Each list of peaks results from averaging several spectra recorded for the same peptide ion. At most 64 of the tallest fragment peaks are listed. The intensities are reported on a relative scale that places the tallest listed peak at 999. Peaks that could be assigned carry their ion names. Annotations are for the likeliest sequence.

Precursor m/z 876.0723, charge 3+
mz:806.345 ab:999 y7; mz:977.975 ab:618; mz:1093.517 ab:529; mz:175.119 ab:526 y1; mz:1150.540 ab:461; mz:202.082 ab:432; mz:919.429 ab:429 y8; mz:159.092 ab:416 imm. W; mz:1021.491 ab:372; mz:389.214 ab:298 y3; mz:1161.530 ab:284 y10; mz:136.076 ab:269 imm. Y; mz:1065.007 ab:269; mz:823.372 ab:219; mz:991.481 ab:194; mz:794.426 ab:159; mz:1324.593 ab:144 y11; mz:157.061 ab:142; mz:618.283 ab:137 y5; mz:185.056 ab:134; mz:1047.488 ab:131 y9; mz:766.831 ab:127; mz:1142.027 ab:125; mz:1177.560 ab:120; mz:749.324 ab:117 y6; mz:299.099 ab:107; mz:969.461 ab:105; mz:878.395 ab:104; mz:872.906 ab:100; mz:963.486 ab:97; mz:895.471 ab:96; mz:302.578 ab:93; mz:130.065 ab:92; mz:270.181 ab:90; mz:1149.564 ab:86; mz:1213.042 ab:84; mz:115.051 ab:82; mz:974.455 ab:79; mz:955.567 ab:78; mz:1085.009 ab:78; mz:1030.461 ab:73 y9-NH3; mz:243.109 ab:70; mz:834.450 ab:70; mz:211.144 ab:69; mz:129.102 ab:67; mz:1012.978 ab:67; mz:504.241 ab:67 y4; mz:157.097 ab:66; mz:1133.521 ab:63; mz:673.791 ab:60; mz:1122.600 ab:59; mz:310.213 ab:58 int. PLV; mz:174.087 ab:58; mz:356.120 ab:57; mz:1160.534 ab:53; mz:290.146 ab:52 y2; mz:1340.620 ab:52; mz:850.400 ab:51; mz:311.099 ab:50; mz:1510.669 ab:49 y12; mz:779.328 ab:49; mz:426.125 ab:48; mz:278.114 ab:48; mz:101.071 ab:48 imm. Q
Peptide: M[+15.9949]SNNGSSPLVLWYNQLGMNDVDR
Confidence: probable
Lower-ranked matches: MSNNGSSPLVLW[+15.9949]YNQLGMNDVDR (outside chance)
Same sequence; the site is what is uncertain.
Elemental formula: C111H172N32O38S2 | Organism: Escherichia coli | Order taken from the database: M1-L11

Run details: Sample organism: Escherichia coli. Precursors were fragmented using HCD.